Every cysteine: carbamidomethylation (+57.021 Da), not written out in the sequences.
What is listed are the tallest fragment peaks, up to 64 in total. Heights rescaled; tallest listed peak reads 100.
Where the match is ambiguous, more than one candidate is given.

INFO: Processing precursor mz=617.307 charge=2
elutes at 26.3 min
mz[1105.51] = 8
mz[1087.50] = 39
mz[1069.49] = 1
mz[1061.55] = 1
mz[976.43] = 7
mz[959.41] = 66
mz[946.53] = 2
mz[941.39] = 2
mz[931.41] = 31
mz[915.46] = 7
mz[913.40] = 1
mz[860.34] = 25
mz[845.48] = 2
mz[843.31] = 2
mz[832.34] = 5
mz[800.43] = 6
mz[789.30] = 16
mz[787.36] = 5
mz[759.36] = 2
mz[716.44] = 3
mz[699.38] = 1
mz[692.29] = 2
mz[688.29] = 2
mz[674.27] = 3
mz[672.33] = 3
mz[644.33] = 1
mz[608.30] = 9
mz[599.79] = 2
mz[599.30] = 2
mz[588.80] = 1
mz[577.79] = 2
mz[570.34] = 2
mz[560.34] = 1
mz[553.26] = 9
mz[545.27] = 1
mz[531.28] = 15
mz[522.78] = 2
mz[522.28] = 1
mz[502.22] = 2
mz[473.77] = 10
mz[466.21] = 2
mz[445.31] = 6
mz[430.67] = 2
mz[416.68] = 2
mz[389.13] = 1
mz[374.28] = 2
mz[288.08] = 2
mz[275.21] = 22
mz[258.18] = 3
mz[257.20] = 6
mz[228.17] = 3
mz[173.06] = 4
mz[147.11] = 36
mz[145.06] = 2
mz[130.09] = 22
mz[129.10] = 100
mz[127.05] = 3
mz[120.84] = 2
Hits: {"GDDTERDAVKK": "99%"}
Modified residues: none
Calculated mass: 1232.5997 Da
Cleavages seen: 10 of 10
Protein: Chaperone protein DnaK (dnaK, A0A857DFR9)
Location: 528-538
Species: Dehalobacter restrictus
Observed mass: 1232.599 Da
Order taken from the database: none
Peak assignments: y1 147.11; y2 275.21; y3 374.28; y4 445.31; y5 560.34; y6 716.44; y7 845.48; y8 946.53; y8(2+) 473.77; y9 1061.55; y9(2+) 531.28; y10(2+) 588.80; b2 173.06; b3 288.08; b4 389.13; b6 674.27; b7 789.30; b8 860.34; b8(2+) 430.67; b9 959.41; b10 1087.50; y1-18 129.10; y1-17 130.09; y2-18 257.20; y2-17 258.18; y9-18(2+) 522.28; b8-17 843.31; b9-18 941.39; b10-18 1069.49; a2 145.06; a8 832.34; a9 931.41; p-18(2+) 608.30; int(VK) 228.17; int(DTER) 502.22

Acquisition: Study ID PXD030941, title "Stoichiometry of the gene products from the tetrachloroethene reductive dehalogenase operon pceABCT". The sample was prepared from Dehalobacter restrictus. Cell-free extracts and soluble and membrane fractions from cultures grown on H2 with tetrachloroethene were analysed by discovery shotgun proteomics. These runs guided peptide selection for a targeted, heavy-peptide quantification. The peptides result from digestion with trypsin. Recorded with HCD fragmentation (instrument: Orbitrap Exploris 480).